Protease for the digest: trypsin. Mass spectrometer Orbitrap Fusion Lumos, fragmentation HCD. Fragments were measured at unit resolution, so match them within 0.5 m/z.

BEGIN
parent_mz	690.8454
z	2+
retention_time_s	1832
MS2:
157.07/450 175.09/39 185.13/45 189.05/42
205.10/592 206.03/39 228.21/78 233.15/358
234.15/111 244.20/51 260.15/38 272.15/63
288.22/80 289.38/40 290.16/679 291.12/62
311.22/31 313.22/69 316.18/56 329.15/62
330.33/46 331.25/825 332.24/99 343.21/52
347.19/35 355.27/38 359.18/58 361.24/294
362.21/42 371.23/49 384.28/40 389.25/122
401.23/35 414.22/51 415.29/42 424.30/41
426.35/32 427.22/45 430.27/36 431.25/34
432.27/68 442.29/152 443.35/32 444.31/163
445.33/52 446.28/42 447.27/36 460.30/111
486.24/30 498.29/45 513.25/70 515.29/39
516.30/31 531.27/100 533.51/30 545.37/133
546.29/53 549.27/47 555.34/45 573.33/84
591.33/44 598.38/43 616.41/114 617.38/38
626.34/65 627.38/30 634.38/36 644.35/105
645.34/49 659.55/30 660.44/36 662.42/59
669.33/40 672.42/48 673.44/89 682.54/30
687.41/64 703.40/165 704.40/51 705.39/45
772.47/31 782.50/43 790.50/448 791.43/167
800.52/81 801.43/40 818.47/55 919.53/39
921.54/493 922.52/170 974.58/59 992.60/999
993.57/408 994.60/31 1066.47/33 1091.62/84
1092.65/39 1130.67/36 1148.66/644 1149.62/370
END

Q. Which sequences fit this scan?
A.
1) TMGVAMSSATLPSK | secure

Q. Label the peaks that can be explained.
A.
| m/z | ion |
|---|---|
| 205.10 | a2 |
| 233.15 | b2 |
| 234.15 | y2 |
| 272.15 | b3-H2O |
| 290.16 | b3 |
| 313.22 | y3-H2O |
| 331.25 | y3 |
| 361.24 | a4 |
| 371.23 | b4-H2O |
| 389.25 | b4 |
| 426.35 | y4-H2O |
| 432.27 | a5 |
| 442.29 | b5-H2O |
| 443.35 | b5-H2O isotope |
| 444.31 | y4 |
| 445.33 | y4 isotope |
| 460.30 | b5 |
| 545.37 | y5 |
| 573.33 | b6-H2O |
| 591.33 | b6 |
| 598.38 | y6-H2O |
| 616.41 | y6 |
| 617.38 | y6 isotope |
| 703.40 | y7 |
| 704.40 | y7 isotope |
| 772.47 | y8-H2O |
| 790.50 | y8 |
| 791.43 | y8 isotope |
| 818.47 | b9-H2O |
| 919.53 | b10-H2O |
| 921.54 | y9 |
| 922.52 | y9 isotope |
| 974.58 | y10-H2O |
| 992.60 | y10 |
| 993.57 | y10 isotope |
| 1091.62 | y11 |
| 1092.65 | y11 isotope |
| 1130.67 | y12-H2O |
| 1148.66 | y12 |
| 1149.62 | y12 isotope |

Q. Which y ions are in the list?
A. y2, y3, y4, y5, y6, y7, y8, y9, y10, y11 and y12.

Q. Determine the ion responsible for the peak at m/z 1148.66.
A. That's y12 at m/z 1148.66, in other words the last 12 residues (GVAMSSATLPSK), charge 1+.

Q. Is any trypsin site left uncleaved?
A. No site was missed.

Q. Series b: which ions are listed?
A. b2, b3, b4, b5 and b6.